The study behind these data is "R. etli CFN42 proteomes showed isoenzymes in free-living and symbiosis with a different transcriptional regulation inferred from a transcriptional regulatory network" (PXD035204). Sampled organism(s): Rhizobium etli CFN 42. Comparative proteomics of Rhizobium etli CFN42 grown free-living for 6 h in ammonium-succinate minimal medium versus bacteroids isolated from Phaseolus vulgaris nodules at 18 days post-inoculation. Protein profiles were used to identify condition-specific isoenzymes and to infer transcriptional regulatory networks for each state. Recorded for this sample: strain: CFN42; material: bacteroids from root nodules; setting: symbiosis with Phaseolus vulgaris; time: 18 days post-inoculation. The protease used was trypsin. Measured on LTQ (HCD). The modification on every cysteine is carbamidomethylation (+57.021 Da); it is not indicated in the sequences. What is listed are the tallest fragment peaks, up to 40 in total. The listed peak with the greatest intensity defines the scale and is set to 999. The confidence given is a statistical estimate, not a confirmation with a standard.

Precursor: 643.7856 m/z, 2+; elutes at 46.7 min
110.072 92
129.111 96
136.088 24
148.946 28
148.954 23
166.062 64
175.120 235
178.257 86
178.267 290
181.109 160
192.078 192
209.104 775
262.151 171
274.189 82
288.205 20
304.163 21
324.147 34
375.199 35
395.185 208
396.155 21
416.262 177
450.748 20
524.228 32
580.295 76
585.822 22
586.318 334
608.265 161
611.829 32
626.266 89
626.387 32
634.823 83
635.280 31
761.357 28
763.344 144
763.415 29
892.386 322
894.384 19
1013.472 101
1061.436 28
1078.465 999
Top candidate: AHWEQMEAER
Confidence: 99%
Runners-up: -
Explained intensity: 61% | Backbone bonds with an ion: 8 of 9 | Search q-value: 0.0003 | Protein match: Hypothetical conserved protein (RHE_CH03083, Q2K5N7) | Measured neutral mass: 1285.557 Da
Peak labels: 110.072: H immonium; 175.120: y(1); 181.109: a(2); 209.104: b(2); 304.163: y(2); 324.147: int HW; 375.199: y(3); 395.185: b(3); 524.228: b(4); 608.265: y(9)++; 635.280: y(5); 763.344: y(6); 892.386: y(7); 1061.436: y(8)-NH3; 1078.465: y(8)